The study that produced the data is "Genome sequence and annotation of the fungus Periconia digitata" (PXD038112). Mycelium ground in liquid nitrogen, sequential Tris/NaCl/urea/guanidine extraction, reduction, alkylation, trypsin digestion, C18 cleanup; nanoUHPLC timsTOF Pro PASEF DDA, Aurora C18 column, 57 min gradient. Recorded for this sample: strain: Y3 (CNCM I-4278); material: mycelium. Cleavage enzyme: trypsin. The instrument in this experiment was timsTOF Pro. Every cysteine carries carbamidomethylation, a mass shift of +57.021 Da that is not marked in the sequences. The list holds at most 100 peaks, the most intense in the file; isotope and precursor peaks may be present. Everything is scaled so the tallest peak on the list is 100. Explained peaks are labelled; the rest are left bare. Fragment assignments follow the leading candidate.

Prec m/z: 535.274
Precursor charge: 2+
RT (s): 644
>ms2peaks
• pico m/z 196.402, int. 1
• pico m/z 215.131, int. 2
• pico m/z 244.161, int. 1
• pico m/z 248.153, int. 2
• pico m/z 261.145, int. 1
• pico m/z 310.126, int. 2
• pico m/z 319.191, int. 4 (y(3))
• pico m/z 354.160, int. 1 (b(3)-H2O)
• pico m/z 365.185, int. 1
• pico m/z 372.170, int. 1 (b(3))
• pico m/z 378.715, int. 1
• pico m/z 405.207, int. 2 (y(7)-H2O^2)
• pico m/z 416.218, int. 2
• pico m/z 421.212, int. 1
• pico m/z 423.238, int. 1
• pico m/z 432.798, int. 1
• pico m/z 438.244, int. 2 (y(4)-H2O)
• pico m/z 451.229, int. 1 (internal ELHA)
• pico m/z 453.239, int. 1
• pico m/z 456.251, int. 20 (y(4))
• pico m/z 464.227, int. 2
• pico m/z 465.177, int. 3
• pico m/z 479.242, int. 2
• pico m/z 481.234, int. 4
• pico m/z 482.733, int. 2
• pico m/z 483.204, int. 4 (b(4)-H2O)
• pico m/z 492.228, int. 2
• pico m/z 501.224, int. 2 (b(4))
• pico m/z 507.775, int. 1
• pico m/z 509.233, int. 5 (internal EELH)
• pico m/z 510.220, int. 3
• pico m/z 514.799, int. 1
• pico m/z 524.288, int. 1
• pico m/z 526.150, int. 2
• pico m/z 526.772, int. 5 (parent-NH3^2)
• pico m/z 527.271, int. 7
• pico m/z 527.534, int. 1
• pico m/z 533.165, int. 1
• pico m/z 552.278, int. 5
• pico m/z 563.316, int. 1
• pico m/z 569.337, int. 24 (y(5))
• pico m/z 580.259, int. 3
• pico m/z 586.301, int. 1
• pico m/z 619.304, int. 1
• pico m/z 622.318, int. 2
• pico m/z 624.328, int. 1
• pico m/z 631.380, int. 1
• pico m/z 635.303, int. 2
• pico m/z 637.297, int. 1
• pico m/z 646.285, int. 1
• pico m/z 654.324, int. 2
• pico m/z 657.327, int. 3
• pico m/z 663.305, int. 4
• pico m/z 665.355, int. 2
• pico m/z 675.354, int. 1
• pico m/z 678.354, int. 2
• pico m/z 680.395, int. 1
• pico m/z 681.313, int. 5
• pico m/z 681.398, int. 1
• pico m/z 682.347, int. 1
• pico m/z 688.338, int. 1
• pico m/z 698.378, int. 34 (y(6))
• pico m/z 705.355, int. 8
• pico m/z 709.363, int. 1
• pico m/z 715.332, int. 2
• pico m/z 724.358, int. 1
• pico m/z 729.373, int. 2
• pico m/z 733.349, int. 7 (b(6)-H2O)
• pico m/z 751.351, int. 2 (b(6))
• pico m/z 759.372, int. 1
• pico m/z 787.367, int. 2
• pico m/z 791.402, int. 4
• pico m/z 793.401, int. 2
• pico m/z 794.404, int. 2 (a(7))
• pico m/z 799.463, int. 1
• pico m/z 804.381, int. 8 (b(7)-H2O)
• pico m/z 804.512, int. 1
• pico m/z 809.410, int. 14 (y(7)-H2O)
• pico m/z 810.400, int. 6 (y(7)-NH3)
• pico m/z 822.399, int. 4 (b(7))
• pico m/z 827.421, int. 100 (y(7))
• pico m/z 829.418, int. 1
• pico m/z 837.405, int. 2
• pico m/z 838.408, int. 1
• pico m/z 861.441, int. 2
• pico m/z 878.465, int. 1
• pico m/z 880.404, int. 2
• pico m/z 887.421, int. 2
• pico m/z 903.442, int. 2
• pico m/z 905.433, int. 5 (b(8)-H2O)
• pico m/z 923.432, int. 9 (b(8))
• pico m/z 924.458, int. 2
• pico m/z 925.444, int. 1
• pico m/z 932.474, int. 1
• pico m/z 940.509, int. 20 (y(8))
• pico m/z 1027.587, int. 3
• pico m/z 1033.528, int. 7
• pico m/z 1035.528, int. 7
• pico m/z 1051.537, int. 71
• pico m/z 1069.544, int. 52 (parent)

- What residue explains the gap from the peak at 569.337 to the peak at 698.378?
  The spacing of 129.041 matches glutamate (E), whose residue mass is 129.043.

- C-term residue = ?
  The residue is lysine (K).

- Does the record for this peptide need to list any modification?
  No modification to report.

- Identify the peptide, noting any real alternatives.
  ELEELHATK
ID confidence: 0.99